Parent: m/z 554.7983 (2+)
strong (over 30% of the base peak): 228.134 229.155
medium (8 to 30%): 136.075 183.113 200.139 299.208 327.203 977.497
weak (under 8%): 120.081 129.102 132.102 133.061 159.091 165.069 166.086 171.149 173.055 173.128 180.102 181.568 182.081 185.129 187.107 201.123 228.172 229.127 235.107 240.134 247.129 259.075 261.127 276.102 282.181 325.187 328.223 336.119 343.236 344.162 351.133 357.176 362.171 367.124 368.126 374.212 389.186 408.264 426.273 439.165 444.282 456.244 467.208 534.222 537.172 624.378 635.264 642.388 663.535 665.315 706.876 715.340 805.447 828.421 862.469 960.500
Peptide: KLTTPTYGDL - very likely
PTMs: none
Theoretical neutral mass: 1107.5812 Da
Share of listed intensity explained: 14%
Cleavages seen: 6 of 9
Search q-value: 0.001
Neutral mass: 1107.582 Da
Order not shown by the fragments: K1-T3, P5-T6
Peak assignments: {"y1": 132.10, "y2": 247.13, "y6": 665.32, "b3": 343.24, "b4": 444.28, "b6": 642.39, "b7": 805.45, "b8": 862.47, "b9": 977.50, "b4-H2O": 426.27, "b6-H2O": 624.38, "imm Y": 136.08}

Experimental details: The sample was prepared from Homo sapiens. Peptides were generated by digestion with chymotrypsin. Mass spectrometer: Orbitrap Eclipse. Fragmentation method: HCD.